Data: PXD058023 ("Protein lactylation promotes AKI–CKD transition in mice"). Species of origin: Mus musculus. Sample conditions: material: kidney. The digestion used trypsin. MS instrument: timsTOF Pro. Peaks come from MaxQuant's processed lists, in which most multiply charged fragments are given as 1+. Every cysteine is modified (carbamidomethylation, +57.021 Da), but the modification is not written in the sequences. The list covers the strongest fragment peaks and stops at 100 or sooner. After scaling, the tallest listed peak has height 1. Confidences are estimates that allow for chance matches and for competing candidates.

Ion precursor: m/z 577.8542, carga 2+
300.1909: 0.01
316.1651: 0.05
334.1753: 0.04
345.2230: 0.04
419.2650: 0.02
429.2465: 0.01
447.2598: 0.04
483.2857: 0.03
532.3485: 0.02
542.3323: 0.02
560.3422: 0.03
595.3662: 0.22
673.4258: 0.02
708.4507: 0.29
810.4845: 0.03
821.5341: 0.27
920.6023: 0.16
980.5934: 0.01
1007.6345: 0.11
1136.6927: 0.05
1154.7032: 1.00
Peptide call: FSVLLLHGIR 0.99
Modifications: none | Molecular formula: C55H91N15O12 | Bonds covered: 8 of 9 | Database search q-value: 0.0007 | Protein match: Putative protein-lysine deacylase ABHD14B (Abhd14b, Q8VCR7) | Residues: 33-42 | Species: Mus musculus
Peak labels: 300.1909 internal SVL, 316.1651 b3-H2O, 334.1753 b3, 345.2230 y3, 419.2650 a4, 429.2465 b4-H2O, 447.2598 b4, 532.3485 a5, 542.3323 b5-H2O, 560.3422 b5, 595.3662 y5, 673.4258 b6, 708.4507 y6, 810.4845 b7, 821.5341 y7, 920.6023 y8, 980.5934 b9, 1007.6345 y9, 1154.7032 p